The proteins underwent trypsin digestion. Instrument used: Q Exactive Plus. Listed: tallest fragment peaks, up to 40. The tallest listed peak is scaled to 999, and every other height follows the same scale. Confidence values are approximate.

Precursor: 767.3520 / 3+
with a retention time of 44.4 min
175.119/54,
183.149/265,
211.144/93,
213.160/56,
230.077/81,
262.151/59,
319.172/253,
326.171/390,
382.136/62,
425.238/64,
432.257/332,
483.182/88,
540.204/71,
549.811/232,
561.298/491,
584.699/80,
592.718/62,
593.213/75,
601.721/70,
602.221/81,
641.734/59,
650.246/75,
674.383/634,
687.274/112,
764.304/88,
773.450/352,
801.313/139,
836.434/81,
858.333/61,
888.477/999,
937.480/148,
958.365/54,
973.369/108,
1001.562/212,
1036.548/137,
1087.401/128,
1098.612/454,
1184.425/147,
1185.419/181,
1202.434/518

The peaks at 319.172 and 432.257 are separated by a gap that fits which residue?
The interval measures 113.085 and matches leucine or isoleucine (L/I), residue mass 113.084.

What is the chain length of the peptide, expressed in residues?
The peptide is 21 residues long.

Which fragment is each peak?
y1 +R 175.12, y2 +S 262.15, y3 +G 319.17, y4 +I 432.26, y5 +E 561.30, y6 +L 674.38, y7 +V 773.45, y8 +D 888.48, y9 +I 1001.56, y10 +P 1098.61, y10^2 549.81, b3 +DEH 382.14, b4 +T 483.18, b5 +G 540.20, b6 +F 687.27, b7 +N 801.31, b8 +G 858.33, b9 +D 973.37, b10 +N 1087.40, b11 +D 1202.43, b11^2 601.72, b12^2 +P 650.25, b14^2 +ID 764.30, b11-H2O 1184.43, b11-NH3 1185.42, b11-H2O^2 592.72, b11-NH3^2 593.21, b12-NH3^2 641.73, PI-CO internal 183.15, PI internal 211.14, VL internal 213.16, DN internal 230.08, DPI internal 326.17, PIDV internal 425.24, b11^2+i 602.22

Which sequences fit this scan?
DEHTGFNGDNDPIDVLEIGSR
Confidence: very strong, 99%